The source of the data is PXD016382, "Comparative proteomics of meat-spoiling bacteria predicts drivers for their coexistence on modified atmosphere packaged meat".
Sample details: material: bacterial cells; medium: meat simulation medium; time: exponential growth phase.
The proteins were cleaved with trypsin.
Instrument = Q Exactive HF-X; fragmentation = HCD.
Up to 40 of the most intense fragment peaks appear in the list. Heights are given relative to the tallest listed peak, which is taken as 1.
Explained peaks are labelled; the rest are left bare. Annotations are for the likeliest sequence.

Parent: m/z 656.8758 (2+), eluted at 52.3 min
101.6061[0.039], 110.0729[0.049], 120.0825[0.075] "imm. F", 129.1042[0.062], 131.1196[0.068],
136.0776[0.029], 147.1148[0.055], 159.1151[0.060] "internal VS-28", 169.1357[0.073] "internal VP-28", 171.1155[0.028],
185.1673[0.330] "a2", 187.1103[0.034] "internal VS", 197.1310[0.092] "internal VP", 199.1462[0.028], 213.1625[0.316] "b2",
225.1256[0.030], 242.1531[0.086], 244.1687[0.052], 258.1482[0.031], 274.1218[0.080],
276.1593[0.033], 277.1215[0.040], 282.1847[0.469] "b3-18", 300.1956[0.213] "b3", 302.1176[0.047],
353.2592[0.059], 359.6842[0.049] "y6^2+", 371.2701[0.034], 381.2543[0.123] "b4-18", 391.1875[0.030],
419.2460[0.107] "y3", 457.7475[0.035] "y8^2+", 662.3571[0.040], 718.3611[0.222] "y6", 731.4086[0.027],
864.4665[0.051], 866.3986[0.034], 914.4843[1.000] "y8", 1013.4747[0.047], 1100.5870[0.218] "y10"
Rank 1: IVSVPVPSDFPR, highly likely, 90%
Modifications: none; Elemental formula: C61H97N15O17; Theoretical neutral mass: 1311.7187 Da; Error: +14.0 ppm; Intensity explained: 76%; Residues the ladder does not order: I1-V2, P5-V6, P7-D9, F10-R12